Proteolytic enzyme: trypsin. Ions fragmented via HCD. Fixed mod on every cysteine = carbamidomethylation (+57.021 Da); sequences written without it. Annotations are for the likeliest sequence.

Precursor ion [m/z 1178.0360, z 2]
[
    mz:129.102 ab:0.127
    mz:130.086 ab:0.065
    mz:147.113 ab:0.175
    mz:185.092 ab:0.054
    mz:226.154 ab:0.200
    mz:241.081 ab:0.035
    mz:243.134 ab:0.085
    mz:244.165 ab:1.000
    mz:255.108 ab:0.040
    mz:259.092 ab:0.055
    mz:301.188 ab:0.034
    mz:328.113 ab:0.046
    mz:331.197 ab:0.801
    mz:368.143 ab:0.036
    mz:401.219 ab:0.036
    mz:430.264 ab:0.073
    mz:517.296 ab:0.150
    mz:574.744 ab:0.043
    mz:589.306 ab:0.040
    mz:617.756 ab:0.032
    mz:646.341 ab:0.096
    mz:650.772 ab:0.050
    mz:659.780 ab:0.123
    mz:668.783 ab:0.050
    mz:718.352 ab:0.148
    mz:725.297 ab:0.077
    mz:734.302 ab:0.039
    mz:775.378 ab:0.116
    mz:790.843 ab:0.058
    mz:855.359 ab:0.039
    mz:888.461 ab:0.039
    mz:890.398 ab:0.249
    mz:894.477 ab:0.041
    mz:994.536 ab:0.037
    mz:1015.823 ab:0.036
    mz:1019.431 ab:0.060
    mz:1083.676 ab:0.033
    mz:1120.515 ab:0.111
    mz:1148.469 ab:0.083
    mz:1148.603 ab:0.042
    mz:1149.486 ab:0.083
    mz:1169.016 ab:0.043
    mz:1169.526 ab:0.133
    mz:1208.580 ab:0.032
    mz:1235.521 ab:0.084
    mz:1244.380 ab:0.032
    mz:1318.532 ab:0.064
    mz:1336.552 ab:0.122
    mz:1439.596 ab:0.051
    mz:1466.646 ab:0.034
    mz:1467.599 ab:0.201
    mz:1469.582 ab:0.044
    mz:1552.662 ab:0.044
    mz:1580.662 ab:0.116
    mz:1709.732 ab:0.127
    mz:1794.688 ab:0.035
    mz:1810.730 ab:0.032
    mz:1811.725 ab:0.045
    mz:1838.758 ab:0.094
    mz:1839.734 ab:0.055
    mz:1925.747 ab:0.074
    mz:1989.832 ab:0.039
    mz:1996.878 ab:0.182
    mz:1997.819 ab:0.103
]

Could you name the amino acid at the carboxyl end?
K (lysine).

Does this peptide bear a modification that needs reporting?
Modifications to report: none.

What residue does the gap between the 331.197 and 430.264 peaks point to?
Difference 99.067, in line with valine (V) (residue mass 99.068).

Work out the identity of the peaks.
m/z 129.102: y1-H2O
m/z 130.086: y1-NH3
m/z 147.113: y1
m/z 185.092: SP internal
m/z 226.154: y2-H2O
m/z 241.081: EE-H2O internal
m/z 243.134: LE internal
m/z 244.165: y2
m/z 255.108: b2-NH3
m/z 259.092: EE internal
m/z 331.197: y3
m/z 430.264: y4
m/z 517.296: y5
m/z 574.744: b10++
m/z 589.306: b5
m/z 646.341: y6
m/z 659.780: b12-H2O++
m/z 668.783: b12++
m/z 718.352: b6
m/z 725.297: b13-H2O++
m/z 734.302: b13++
m/z 775.378: b7
m/z 790.843: b14++
m/z 855.359: b15++
m/z 888.461: y8
m/z 890.398: b8
m/z 1019.431: b9
m/z 1120.515: y20++
m/z 1148.469: b10
m/z 1169.016: precursor-H2O++
m/z 1169.526: precursor-NH3++
m/z 1235.521: b11
m/z 1318.532: b12-H2O
m/z 1336.552: b12
m/z 1439.596: a13
m/z 1467.599: b13
m/z 1580.662: b14
m/z 1709.732: b15
m/z 1838.758: b16

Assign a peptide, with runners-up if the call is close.
  DRFGLEGDEESTMLEESVSPK | 99%

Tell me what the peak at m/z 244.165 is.
m/z: 244.165 | Ion: y2 | Description: the last 2 residues (PK), charge 1+

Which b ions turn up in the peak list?
b5, b6, b7, b8, b9, b10, b11, b12, b13, b14, b15 and b16.